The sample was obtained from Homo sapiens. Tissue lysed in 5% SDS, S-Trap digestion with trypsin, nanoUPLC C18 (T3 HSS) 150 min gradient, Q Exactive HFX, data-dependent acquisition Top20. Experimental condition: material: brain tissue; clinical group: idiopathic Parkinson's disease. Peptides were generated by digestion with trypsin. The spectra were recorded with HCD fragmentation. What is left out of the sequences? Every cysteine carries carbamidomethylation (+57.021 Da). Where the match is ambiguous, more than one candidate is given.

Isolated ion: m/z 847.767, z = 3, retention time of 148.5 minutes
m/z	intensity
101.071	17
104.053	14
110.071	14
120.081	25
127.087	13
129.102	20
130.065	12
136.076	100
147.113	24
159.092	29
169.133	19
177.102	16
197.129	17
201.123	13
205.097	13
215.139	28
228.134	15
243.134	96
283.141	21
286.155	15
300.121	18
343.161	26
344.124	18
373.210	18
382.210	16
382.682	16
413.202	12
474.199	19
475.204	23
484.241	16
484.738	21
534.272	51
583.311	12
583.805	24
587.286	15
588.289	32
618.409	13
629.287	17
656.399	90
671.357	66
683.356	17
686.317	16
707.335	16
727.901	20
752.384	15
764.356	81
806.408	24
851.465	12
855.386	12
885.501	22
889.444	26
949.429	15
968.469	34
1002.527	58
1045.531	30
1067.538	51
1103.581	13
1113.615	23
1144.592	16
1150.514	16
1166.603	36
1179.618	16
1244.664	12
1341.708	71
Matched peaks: Imm-Q (101.071); Imm-M (104.053); Imm-H (110.071); y(1)-18 (129.102); Imm-Y (136.076); y(1) (147.113); Imm-W (159.092); b(2) (286.155); y(3) (373.210); y(6) (707.335); y(7) (806.408); y(9) (1002.527); y(10) (1103.581); b(10) (1179.618)
Proposed peptide: VWTIVSHDLQMQTPVVGYNPEK
Confidence in the match: probable
Modified residues: none; Molecular formula: C115H177N29O34S; Theoretical neutral mass: 2540.2733 Da; Explained intensity: 22%; Source protein: Contactin-associated protein-like 2 (CNTNAP2, Q9UHC6); Neutral mass: 2540.279 Da